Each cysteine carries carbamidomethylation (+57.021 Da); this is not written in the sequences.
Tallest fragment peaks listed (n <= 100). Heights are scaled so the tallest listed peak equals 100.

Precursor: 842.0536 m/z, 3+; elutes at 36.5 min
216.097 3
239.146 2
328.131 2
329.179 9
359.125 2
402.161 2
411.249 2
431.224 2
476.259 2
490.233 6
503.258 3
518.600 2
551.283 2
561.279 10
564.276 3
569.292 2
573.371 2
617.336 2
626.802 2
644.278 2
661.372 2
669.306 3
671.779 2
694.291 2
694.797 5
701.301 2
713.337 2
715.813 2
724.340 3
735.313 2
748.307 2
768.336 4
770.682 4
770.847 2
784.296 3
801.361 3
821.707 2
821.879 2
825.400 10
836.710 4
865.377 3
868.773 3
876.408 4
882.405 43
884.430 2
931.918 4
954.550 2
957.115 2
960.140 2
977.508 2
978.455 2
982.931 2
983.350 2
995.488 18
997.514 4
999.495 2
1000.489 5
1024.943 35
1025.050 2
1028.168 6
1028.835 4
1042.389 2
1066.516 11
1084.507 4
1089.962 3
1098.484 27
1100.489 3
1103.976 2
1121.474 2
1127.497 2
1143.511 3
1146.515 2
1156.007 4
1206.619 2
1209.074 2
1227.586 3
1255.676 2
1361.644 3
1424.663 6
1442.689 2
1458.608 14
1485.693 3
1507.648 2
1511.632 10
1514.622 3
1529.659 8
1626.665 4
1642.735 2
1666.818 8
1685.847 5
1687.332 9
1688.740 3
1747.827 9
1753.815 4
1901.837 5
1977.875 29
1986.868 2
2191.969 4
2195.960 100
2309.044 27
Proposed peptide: TNIFADDNVSSSNAALGTYASNNR and a sodium ion in place of a proton (+21.982 Da), position not fixed by the fragments
Estimated probability: 90%
Alternative assignments: n/a
Source protein: TonB-dependent Receptor Plug Domain (SAMN05444388_10978, A0A1M5S0F2) | Observed mass: 2523.139 Da
Assigned peaks: 216.097: b2, 329.179: b3, 476.259: b4, 490.233: y4, 561.279: y5, 569.292: y11^2, 713.337: y14^2, 724.340: y6, 825.400: y7, 865.377: y8-NH3, 882.405: y8, 931.918: y18^2, 978.455: y9-NH3, 995.488: y9, 1024.943: y20^2, 1066.516: y10, 1089.962: y21-NH3^2, 1098.484: y21^2, 1146.515: y22-NH3^2, 1458.608: b14, 1511.632: b15-H2O, 1529.659: b15, 1642.735: b16, 1977.875: y19, 2195.960: y21, 2309.044: y22

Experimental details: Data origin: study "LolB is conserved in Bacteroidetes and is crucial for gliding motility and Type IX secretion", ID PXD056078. Taxon: Flavobacterium johnsoniae. Peptides were produced with trypsin as the protease. Recorded on timsTOF Pro.